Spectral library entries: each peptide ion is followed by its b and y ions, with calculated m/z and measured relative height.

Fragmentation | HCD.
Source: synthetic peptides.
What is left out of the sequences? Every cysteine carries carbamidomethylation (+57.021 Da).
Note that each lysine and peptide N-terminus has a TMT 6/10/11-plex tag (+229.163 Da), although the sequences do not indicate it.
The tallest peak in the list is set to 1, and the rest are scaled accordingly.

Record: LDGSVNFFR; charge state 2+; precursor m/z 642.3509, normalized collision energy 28
BEGIN PEAKS
mz=175.119 int=0.49 (y1+)
mz=322.187 int=0.05 (y2+)
mz=343.254 int=0.34 (b1+)
mz=458.281 int=1.00 (b2+)
mz=469.256 int=0.03 (y3+)
mz=515.303 int=0.03 (b3+)
mz=583.299 int=0.03 (y4+)
mz=602.335 int=0.08 (b4+)
mz=682.367 int=0.02 (y5+)
mz=701.403 int=0.10 (b5+)
mz=769.399 int=0.01 (y6+)
mz=815.446 int=0.16 (b6+)
mz=826.421 int=0.46 (y7+)
mz=941.448 int=0.16 (y8+)
mz=962.514 int=0.15 (b7+)
mz=1109.583 int=0.12 (b8+)
END PEAKS

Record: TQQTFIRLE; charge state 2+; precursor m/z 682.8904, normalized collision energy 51
BEGIN PEAKS
mz=148.060 int=0.18 (y1+)
mz=261.145 int=0.06 (y2+)
mz=331.218 int=0.72 (b1+)
mz=417.246 int=0.14 (y3+)
mz=459.276 int=1.00 (b2+)
mz=530.330 int=0.07 (y4+)
mz=587.335 int=0.97 (b3+)
mz=677.398 int=0.06 (y5+)
mz=688.383 int=0.44 (b4+)
mz=778.446 int=0.04 (y6+)
mz=835.451 int=0.08 (b5+)
mz=906.504 int=0.01 (y7+)
mz=948.535 int=0.01 (b6+)
mz=1034.563 int=0.02 (y8+)
END PEAKS

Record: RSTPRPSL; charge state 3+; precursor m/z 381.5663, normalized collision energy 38
BEGIN PEAKS
mz=132.102 int=0.37 (y1+)
mz=193.639 int=0.60 (b1++)
mz=219.134 int=0.19 (y2+)
mz=237.155 int=0.14 (b2++)
mz=285.174 int=0.14 (y5++)
mz=287.679 int=0.60 (b3++)
mz=316.187 int=0.44 (y3+)
mz=336.206 int=0.12 (b4++)
mz=386.271 int=0.07 (b1+)
mz=414.256 int=0.16 (b5++)
mz=462.782 int=0.09 (b6++)
mz=472.288 int=0.16 (y4+)
mz=569.341 int=1.00 (y5+)
mz=670.388 int=0.19 (y6+)
mz=671.404 int=0.14 (b4+)
mz=757.420 int=0.19 (y7+)
END PEAKS